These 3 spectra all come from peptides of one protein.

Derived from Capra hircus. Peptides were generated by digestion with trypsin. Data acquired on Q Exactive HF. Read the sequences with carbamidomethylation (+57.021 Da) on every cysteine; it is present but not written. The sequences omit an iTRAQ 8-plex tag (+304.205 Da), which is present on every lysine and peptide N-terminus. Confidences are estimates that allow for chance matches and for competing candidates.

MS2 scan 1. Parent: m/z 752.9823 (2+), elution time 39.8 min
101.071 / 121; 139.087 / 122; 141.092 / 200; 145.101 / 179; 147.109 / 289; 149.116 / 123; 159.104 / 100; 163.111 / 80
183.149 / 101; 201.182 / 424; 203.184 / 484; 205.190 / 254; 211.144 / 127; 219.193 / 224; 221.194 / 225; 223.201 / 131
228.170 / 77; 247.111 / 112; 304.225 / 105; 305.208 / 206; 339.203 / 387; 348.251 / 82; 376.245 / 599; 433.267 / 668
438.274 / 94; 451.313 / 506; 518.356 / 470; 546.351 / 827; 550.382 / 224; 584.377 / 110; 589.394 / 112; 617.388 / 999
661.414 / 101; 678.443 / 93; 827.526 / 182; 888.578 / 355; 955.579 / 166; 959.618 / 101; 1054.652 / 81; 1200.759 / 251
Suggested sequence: AGLAPLQVK - near certain
Marked peaks:
101.071 / 121 = Imm-Q; 139.087 / 122 = ?; 141.092 / 200 = ?; 145.101 / 179 = ?; 147.109 / 289 = ?; 149.116 / 123 = ?; 159.104 / 100 = ?; 163.111 / 80 = ?
183.149 / 101 = internal PL-CO; 201.182 / 424 = ?; 203.184 / 484 = ?; 205.190 / 254 = ?; 211.144 / 127 = internal PL; 219.193 / 224 = ?; 221.194 / 225 = ?; 223.201 / 131 = ?
228.170 / 77 = ?; 247.111 / 112 = ?; 304.225 / 105 = ?; 305.208 / 206 = intact tag; 339.203 / 387 = internal PLQ; 348.251 / 82 = a_1; 376.245 / 599 = b_1; 433.267 / 668 = b_2
438.274 / 94 = ?; 451.313 / 506 = y_1; 518.356 / 470 = a_3; 546.351 / 827 = b_3; 550.382 / 224 = y_2; 584.377 / 110 = ?; 589.394 / 112 = a_4; 617.388 / 999 = b_4
661.414 / 101 = y_3-NH3; 678.443 / 93 = y_3; 827.526 / 182 = b_6; 888.578 / 355 = y_5; 955.579 / 166 = b_7; 959.618 / 101 = y_6; 1054.652 / 81 = b_8; 1200.759 / 251 = ?

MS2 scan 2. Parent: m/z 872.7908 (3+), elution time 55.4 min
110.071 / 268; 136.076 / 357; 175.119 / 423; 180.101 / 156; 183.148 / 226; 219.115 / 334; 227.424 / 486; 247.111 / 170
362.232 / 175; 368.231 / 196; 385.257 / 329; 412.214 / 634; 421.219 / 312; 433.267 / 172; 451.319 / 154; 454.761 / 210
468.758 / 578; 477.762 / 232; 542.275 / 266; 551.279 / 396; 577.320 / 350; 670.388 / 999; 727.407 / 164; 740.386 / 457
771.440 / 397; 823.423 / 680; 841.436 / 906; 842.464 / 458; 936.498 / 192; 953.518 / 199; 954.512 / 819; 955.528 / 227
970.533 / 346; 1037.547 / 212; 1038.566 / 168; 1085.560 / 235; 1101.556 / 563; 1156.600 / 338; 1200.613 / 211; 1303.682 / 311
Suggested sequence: GAGSYTIM[+15.9949]VLFADQATPTSPIR - near certain
Marked peaks:
110.071 / 268 = ?; 136.076 / 357 = Imm-Y; 175.119 / 423 = y_1; 180.101 / 156 = ?; 183.148 / 226 = ?; 219.115 / 334 = internal FA; 227.424 / 486 = ?; 247.111 / 170 = internal M[+15.9949]V
362.232 / 175 = b_1; 368.231 / 196 = y_3-NH3; 385.257 / 329 = y_3; 412.214 / 634 = ?; 421.219 / 312 = ?; 433.267 / 172 = b_2; 451.319 / 154 = ?; 454.761 / 210 = ?
468.758 / 578 = ?; 477.762 / 232 = ?; 542.275 / 266 = ?; 551.279 / 396 = ?; 577.320 / 350 = b_4; 670.388 / 999 = y_6; 727.407 / 164 = ?; 740.386 / 457 = b_5
771.440 / 397 = y_7; 823.423 / 680 = b_6-H2O; 841.436 / 906 = b_6; 842.464 / 458 = y_8; 936.498 / 192 = b_7-H2O; 953.518 / 199 = y_9-NH3; 954.512 / 819 = b_7; 955.528 / 227 = ?
970.533 / 346 = y_9; 1037.547 / 212 = ?; 1038.566 / 168 = ?; 1085.560 / 235 = y_10; 1101.556 / 563 = b_8; 1156.600 / 338 = y_11; 1200.613 / 211 = b_9; 1303.682 / 311 = y_12

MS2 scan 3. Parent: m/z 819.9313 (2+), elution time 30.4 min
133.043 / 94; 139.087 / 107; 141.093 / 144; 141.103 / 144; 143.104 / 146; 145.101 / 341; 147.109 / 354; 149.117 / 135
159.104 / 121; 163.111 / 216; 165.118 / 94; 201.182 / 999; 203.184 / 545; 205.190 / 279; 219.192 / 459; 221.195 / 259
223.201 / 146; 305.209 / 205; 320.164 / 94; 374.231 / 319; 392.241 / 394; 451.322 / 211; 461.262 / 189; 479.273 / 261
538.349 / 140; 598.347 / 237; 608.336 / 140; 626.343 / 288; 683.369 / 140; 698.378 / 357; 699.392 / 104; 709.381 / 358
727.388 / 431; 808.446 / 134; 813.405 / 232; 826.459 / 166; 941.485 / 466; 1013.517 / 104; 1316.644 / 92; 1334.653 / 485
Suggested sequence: SSFTVDCSK - near certain
Marked peaks:
133.043 / 94 = Imm-C(cam); 139.087 / 107 = ?; 141.093 / 144 = ?; 141.103 / 144 = ?; 143.104 / 146 = ?; 145.101 / 341 = ?; 147.109 / 354 = ?; 149.117 / 135 = ?
159.104 / 121 = ?; 163.111 / 216 = ?; 165.118 / 94 = ?; 201.182 / 999 = ?; 203.184 / 545 = ?; 205.190 / 279 = ?; 219.192 / 459 = ?; 221.195 / 259 = ?
223.201 / 146 = ?; 305.209 / 205 = intact tag; 320.164 / 94 = ?; 374.231 / 319 = ?; 392.241 / 394 = b_1; 451.322 / 211 = y_1; 461.262 / 189 = b_2-H2O; 479.273 / 261 = b_2
538.349 / 140 = y_2; 598.347 / 237 = a_3; 608.336 / 140 = b_3-H2O; 626.343 / 288 = b_3; 683.369 / 140 = ?; 698.378 / 357 = y_3; 699.392 / 104 = a_4; 709.381 / 358 = b_4-H2O
727.388 / 431 = b_4; 808.446 / 134 = b_5-H2O; 813.405 / 232 = y_4; 826.459 / 166 = b_5; 941.485 / 466 = b_6; 1013.517 / 104 = y_6; 1316.644 / 92 = ?; 1334.653 / 485 = ?

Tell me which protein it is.
Filamin A (FLNA, A0A452E7C9).